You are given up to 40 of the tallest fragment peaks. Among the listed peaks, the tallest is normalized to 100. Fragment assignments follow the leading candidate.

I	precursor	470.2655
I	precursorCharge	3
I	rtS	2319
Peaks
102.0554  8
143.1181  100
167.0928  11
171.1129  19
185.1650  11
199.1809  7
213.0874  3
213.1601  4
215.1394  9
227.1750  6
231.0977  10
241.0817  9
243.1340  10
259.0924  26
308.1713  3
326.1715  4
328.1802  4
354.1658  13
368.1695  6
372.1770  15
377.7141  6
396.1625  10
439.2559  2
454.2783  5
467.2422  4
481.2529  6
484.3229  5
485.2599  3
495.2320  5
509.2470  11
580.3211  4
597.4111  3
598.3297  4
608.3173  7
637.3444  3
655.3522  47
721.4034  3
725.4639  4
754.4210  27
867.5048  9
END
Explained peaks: 454.2783 is y3; 598.3297 is y5; 655.3522 is y6; 328.1802 is y6++; 377.7141 is y7++; 867.5048 is y8; 171.1129 is b2; 580.3211 is y5-H2O; 143.1181 is a2; 185.1650 is internal LV-CO; 199.1809 is internal LL-CO; 213.1601 is internal LV; 215.1394 is internal LE-CO; 227.1750 is internal LL; 231.0977 is internal EE-CO; 241.0817 is internal EE-H2O; 243.1340 is internal LE; 259.0924 is internal EE; 308.1713 is internal H[Carbamidomethyl]L; 354.1658 is internal LEE-H2O; 372.1770 is internal LEE; 396.1625 is internal GGSH[Carbamidomethyl]; 485.2599 is internal LEEL; 102.0554 is imm(E)
Matches: {"GLEELLVGGSH[Carbamidomethyl]LK": 0.70}

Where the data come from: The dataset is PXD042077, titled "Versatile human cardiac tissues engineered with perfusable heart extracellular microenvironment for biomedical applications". The sample derives from Sus scrofa domesticus. Sample conditions: material: decellularized heart extracellular matrix hydrogel. Protein digestion was performed with trypsin. Measured on Q Exactive HF (HCD).